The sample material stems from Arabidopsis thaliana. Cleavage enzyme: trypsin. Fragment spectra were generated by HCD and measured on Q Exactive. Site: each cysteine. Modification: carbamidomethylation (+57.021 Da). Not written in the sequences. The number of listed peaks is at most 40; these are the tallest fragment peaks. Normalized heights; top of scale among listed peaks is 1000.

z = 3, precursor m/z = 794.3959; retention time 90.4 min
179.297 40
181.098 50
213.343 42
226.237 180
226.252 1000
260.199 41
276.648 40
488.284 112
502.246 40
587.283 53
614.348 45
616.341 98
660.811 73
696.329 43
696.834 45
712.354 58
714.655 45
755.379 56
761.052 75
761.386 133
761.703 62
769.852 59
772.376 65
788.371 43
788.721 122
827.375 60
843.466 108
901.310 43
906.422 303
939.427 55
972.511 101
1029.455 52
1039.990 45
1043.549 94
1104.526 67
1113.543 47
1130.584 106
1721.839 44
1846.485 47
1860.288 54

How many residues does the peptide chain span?
It has 21 residues.

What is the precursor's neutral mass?
2380.166 Da; that is (m/z − 1.00728) times 3.

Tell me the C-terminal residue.
Lysine, i.e. K.

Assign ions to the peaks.
260.199: y2, 488.284: y4, 502.246: b9^2, 616.341: y5, 660.811: b12-H2O^2, 696.329: b13-H2O^2, 696.834: b13-H2O^2 13C, 769.852: b14^2, 788.721: prec-NH3^3, 843.466: y7, 906.422: b8, 972.511: y8, 1043.549: y9, 1104.526: b10, 1113.543: y10-NH3, 1130.584: y10

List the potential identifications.
SKDIM[Oxidation]SDIPTFSAENLQNNLK [very high, 99%]

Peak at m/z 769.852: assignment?
Peak m/z 769.852 -> b14^2: the first 14 residues (SKDIMSDIPTFSAE), charge 2+.

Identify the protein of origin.
ER membrane protein complex subunit 6 (Q9FGZ2), residues 8 to 28; the same sequence is also encoded elsewhere (other genes: 2).

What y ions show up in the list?
y2, y4, y5, y7, y8, y9 and y10.

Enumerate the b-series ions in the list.
b8, b9, b10 and b14.